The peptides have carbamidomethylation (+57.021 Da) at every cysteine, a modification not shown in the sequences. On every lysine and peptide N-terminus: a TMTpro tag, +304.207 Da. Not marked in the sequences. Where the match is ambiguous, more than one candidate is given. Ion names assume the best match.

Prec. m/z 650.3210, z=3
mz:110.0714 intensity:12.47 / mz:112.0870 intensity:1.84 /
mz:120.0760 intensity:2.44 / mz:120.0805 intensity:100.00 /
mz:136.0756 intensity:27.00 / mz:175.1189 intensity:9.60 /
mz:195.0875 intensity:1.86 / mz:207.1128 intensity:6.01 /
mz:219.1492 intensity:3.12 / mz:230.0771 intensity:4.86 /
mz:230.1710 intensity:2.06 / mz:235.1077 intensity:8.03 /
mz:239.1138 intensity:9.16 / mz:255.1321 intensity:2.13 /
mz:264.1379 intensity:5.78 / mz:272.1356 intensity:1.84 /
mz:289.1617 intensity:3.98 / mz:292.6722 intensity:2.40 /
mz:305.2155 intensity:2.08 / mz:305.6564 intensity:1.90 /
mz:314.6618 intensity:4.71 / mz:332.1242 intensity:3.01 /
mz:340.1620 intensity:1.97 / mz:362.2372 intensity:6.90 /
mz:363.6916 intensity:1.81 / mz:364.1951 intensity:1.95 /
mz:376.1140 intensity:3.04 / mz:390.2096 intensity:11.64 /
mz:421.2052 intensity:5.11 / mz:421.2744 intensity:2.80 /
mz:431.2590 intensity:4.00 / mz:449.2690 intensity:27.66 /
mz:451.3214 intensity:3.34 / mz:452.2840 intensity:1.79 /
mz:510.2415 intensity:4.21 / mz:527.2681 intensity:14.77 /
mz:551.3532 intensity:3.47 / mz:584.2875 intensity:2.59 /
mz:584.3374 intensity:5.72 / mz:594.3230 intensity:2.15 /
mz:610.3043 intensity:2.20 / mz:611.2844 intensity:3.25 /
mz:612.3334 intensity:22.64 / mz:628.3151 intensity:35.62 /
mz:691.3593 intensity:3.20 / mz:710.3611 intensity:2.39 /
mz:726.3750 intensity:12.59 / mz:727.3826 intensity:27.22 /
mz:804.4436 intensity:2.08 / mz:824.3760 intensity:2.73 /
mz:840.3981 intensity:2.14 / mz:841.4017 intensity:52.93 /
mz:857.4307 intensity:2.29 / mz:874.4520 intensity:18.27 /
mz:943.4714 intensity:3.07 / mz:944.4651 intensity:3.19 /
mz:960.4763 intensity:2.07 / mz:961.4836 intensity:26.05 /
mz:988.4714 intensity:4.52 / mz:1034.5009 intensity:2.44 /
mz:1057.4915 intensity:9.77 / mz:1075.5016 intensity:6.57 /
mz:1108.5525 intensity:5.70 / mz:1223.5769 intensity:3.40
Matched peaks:
175.1189 y1
289.1617 y2
390.2096 y3
527.2681 y4
264.1379 y4^2
628.3151 y5
314.6618 y5^2
727.3826 y6
364.1951 y6^2
874.4520 y7
961.4836 y8
1108.5525 y9
1223.5769 y10
362.2372 b1
449.2690 b2
612.3334 b3
726.3750 b4
841.4017 b5
988.4714 b6
1075.5016 b7
272.1356 y2-17
510.2415 y4-17
255.1321 y4-18^2
610.3043 y5-18
611.2844 y5-17
305.6564 y5-18^2
710.3611 y6-17
857.4307 y7-17
943.4714 y8-18
944.4651 y8-17
431.2590 b2-18
594.3230 b3-18
824.3760 b5-17
1057.4915 b7-18
421.2744 a2
584.3374 a3
960.4763 a6
207.1128 internal-FS-28
230.0771 internal-ND
235.1077 internal-FS
239.1138 internal-TH
340.1620 internal-THT
110.0714 imm(H)
112.0870 imm(R-17)
120.0805 imm(F)
136.0756 imm(Y)
305.2155 cleaved tag
Sequences that fit:
1) GSYNDFSFVTHTNR (very high, 99%)
Modified residues: only the fixed ones
Elemental formula: C80[13C]7H126N22[15N]2O27
Calculated mass: 1947.9400 Da
Backbone bonds with an ion: 13 of 13
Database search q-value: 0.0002
Protein: Phosphatidylserine decarboxylase proenzyme, mitochondrial (PISD, Q9UG56)
Position in protein: 347-360
Protein's organism: Homo sapiens

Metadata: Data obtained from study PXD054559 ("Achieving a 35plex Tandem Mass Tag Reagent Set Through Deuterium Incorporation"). Sampled organism(s): Homo sapiens. Recorded for this sample: material: cells. The protease used was trypsin. Fragmentation type: HCD.